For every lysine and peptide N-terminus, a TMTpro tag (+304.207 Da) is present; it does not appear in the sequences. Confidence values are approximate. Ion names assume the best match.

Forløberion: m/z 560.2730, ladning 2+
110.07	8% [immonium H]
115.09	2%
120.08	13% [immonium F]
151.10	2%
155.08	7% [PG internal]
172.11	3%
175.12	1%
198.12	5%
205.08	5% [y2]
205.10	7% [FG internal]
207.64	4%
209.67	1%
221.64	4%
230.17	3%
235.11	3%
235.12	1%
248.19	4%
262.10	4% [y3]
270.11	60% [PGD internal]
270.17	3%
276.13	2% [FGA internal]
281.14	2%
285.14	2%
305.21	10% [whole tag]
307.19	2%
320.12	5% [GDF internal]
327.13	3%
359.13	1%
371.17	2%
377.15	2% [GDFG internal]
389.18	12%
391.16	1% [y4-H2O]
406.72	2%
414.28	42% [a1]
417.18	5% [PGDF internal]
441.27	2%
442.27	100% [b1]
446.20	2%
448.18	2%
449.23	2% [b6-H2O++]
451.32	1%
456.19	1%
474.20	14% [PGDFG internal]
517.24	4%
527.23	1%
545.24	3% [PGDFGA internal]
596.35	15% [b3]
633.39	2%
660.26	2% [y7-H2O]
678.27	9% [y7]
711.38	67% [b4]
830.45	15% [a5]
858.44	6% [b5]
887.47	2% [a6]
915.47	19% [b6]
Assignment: HPGDFGAD
Estimated confidence: 0.95
Mods: only the fixed ones | Molecular formula: C43[13C]7H71N11[15N]2O16 | Theoretical neutral mass: 1118.5317 Da | Error: -0.3 ppm | Matched intensity: 85% | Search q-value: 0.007 | Neutral mass: 1118.531 Da

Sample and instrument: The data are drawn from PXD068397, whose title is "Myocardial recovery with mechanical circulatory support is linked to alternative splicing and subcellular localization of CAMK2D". organism=Homo sapiens. The peptides result from digestion with trypsin. Instrument used: Q Exactive HF-X. Where isotope peaks gave a fragment's charge, it was converted to its singly charged m/z.